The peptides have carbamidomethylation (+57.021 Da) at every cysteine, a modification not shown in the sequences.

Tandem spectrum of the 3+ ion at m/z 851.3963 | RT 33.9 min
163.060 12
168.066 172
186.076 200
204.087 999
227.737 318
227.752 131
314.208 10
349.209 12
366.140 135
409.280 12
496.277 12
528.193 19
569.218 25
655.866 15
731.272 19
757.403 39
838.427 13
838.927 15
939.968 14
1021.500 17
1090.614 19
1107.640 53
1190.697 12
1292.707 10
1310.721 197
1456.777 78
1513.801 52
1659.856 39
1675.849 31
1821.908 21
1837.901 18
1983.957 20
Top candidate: VLTLAN[+1444.5339]FTTK (confidence 90%)
PTMs: an N-glycan of composition HexNAc4Hex3Fuc1 on N6; Formula: C107H178N16O54; Intensity explained: 77%; Backbone bonds with an ion: 3 of 9; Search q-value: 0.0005; Precursor neutral mass: 2551.167 Da; Order not fixed by the main ion series: V1-T3, L4-N6, T8-K10
Fragment assignments:
349.209	y3
496.277	y4
314.208	b3
409.280	b4-H2O
168.066	HexNAc-2H2O oxonium
186.076	HexNAc-H2O oxonium
204.087	HexNAc oxonium
366.140	HexHexNAc oxonium
528.193	Hex2HexNAc oxonium
655.866	Y1^2
757.403	Y2^2
838.427	Y3^2
1107.640	Y0
1310.721	Y1
1456.777	Y1+Fuc
1513.801	Y2
1659.856	Y2+Fuc
1675.849	Y3
1837.901	Y4
838.927	Y3^2 iso1

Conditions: Protein cleavage by trypsin. Fragmentation = HCD.